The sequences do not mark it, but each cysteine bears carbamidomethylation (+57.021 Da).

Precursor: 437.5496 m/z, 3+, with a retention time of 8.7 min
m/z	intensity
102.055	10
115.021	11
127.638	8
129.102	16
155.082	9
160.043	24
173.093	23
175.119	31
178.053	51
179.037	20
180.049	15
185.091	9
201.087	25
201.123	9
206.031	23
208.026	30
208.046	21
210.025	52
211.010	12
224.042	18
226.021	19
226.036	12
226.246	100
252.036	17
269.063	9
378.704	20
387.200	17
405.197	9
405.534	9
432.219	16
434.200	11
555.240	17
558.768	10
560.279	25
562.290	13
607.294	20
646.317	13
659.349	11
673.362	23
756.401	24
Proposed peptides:
* PPSSGEPPKSGDR - 99%
Modified residues: none
Precursor error: +0.6 ppm
Matched intensity: 23%
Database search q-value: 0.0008
Organism: Homo sapiens
Measured neutral mass: 1309.627 Da
Termini: one end was not made by the enzyme
Residues whose order the peaks leave open: S3-E6, S10-D12
Identified fragments:
m/z 175.12: y1
m/z 434.20: y4
m/z 562.29: y5
m/z 659.35: y6
m/z 756.40: y7
m/z 378.70: y7²⁺
m/z 558.77: y11²⁺
m/z 607.29: y12²⁺
m/z 405.20: y12³⁺
m/z 555.24: b6
m/z 102.06: Imm-E
m/z 405.53: y12³⁺ isotope

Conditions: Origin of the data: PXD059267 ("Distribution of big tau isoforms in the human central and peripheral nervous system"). Organism: Homo sapiens. The study maps the distribution of big tau, a longer tau isoform containing exon 4a-long of MAPT, across human central and peripheral nervous tissues by mass spectrometry. These runs analyse tryptic digests of human spinal cord, sciatic nerve and brain tissue to confirm the big tau sequence. Sample details: material: spinal cord. The sample was digested using trypsin. Mass spectrometer: Orbitrap Exploris 480. Fragmentation method: HCD.